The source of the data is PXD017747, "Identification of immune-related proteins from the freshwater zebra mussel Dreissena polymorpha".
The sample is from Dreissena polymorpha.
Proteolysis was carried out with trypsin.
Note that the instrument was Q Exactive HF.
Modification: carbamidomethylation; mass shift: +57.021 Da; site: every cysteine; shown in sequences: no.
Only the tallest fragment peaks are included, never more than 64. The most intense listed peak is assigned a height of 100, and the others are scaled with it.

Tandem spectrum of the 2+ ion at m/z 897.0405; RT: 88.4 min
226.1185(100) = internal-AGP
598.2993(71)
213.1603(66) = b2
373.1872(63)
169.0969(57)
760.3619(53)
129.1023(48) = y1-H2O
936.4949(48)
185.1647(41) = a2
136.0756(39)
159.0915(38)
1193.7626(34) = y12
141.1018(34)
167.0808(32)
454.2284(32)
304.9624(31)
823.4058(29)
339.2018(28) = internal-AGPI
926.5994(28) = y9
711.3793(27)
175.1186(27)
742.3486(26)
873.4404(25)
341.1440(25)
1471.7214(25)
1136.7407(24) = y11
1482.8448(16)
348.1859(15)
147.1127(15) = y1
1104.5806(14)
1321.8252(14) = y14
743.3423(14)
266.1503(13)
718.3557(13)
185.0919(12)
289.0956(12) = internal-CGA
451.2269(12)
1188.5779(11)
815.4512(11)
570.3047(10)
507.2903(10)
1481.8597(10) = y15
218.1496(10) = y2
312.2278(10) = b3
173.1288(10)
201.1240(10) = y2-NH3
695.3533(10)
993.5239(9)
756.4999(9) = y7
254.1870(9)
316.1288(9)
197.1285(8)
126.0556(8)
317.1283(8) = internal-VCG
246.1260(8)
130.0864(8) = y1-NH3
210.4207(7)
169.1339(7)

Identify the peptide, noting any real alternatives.
VLVCGAGPIGLVNLLVAK (prob. 99%)